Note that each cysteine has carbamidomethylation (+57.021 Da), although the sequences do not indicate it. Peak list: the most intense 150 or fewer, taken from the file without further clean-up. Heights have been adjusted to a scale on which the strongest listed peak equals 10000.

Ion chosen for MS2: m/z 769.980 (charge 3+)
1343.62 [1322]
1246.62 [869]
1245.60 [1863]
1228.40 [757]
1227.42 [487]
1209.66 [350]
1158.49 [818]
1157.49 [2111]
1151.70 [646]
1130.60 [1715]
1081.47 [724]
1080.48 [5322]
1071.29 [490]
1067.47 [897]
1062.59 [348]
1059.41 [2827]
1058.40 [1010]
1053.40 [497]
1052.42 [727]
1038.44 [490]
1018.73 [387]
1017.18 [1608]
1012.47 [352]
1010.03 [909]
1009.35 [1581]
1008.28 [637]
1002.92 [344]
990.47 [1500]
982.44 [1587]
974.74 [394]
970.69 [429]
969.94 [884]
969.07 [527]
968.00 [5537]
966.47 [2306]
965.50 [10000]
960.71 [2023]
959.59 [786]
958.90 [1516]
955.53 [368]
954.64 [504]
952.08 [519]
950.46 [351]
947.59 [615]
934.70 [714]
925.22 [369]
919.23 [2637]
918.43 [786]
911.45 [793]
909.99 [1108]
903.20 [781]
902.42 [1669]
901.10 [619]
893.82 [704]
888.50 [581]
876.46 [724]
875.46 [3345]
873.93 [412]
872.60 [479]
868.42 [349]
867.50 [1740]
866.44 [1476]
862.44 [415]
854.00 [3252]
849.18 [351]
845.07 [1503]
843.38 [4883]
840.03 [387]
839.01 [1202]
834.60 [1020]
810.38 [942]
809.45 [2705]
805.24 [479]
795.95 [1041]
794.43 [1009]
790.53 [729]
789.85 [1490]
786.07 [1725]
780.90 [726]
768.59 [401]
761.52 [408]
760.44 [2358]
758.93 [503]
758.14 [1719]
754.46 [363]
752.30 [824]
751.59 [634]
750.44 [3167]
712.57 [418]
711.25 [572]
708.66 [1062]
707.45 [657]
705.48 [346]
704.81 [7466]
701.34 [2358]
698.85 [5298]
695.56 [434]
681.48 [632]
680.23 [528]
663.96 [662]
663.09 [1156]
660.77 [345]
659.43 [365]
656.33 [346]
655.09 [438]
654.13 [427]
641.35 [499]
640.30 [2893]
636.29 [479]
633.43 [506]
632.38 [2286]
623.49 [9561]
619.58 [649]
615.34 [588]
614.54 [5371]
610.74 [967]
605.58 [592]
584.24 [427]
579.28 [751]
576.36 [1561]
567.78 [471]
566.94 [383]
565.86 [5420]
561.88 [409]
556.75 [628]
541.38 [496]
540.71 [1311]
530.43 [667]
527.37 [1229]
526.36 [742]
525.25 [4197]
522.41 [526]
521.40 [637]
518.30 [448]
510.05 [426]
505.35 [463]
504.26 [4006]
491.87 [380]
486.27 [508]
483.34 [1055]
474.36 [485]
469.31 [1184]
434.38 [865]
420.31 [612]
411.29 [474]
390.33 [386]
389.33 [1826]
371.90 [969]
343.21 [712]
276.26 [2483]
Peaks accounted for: 276.26 (y2); 343.21 (b2); 389.33 (y3); 390.33 (y3 iso1); 434.38 (b8-98^2); 483.34 (b8^2); 486.27 (y4-18); 491.87 (b9-98^2); 504.26 (y4); 505.35 (y4 iso1); 525.25 (b4-98); 526.36 (b4-98 iso1); 527.37 (b10-98^2); 540.71 (b9^2); 565.86 (y10-98^2); 576.36 (b10^2); 579.28 (y9^2); 610.74 (b11-98^2); 614.54 (y10^2); 623.49 (y11-98^2 or b4); 632.38 (y5); 633.43 (y5 iso1); 640.30 (b5-98); 641.35 (b5-98 iso1); 701.34 (y13-98^2); 750.44 (y13^2); 760.44 (y6); 761.52 (y6 iso1); 786.07 (y14^2); 789.85 (b14-98^2); 794.43 (y15-98^2); 809.45 (b6); 810.38 (b6 iso1); 839.01 (b14^2); 843.38 (y15^2); 854.00 (b15-98^2); 866.44 (b7); 867.50 (b8-98); 868.42 (b8-98 iso1); 875.46 (y7); 876.46 (y7 iso1); 911.45 (b16-98^2); 960.71 (b16^2); 965.50 (b8); 966.47 (b8 iso1); 968.00 (b17-98^2); 990.47 (y8); 1012.47 (y18-98^2); 1017.18 (b17^2); 1058.40 (b18-18^2); 1067.47 (b18^2); 1080.48 (b9); 1081.47 (b9 iso1); 1130.60 (y10-98); 1157.49 (y9); 1158.49 (y9 iso1); 1245.60 (y11-98); 1246.62 (y11-98 iso1); 1343.62 (y11)
Candidates, best first:
#1 WRS(+79.97)IDAGVDAS(+79.97)DDQQDITR (99%)
Mods: phosphorylation on S3 and phosphorylation on S11
Calculated mass: 2306.9206 Da
Explained intensity: 62%
Bond coverage: 16 of 18
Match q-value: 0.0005
Precursor neutral mass: 2306.918 Da

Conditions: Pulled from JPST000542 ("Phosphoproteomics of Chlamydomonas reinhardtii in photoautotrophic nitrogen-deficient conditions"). Recorded for this sample: organism: Chlamydomonas reinhardtii; material: cells; genotype: wild type; medium: photoautotrophic, nitrogen-deficient, air with 5% CO2. Proteins were proteolysed with trypsin. Data acquired on LTQ Orbitrap. The fragment scans are low resolution (about ±0.5 m/z).